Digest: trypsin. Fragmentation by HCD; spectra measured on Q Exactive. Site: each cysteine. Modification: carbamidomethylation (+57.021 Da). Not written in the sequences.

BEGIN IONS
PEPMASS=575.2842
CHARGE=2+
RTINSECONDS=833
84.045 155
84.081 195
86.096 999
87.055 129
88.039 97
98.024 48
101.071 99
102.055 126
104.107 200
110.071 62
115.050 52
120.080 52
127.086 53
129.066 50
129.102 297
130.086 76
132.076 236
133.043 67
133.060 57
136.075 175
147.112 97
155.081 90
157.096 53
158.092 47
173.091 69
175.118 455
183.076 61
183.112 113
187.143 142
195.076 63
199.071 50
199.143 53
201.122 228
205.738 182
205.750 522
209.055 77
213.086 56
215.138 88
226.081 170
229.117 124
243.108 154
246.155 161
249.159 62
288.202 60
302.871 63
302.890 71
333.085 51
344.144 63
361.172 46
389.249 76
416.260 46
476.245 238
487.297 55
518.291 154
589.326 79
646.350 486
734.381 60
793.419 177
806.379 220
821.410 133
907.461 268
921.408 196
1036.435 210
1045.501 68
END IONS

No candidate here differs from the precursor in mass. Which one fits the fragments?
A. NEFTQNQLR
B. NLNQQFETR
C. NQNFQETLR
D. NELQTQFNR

Choose C, NQNFQETLR.

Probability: 99%
Matched peaks: 84.045 [imm E-H2O] | 86.096 [imm L/I] | 87.055 [a1] | 101.071 [imm Q] | 102.055 [imm E] | 120.080 [imm F] | 158.092 [y1-NH3] | 175.118 [y1] | 226.081 [b2-NH3] | 243.108 [b2] | 288.202 [y2] | 389.249 [y3] | 518.291 [y4] | 646.350 [y5] | 793.419 [y6] | 907.461 [y7]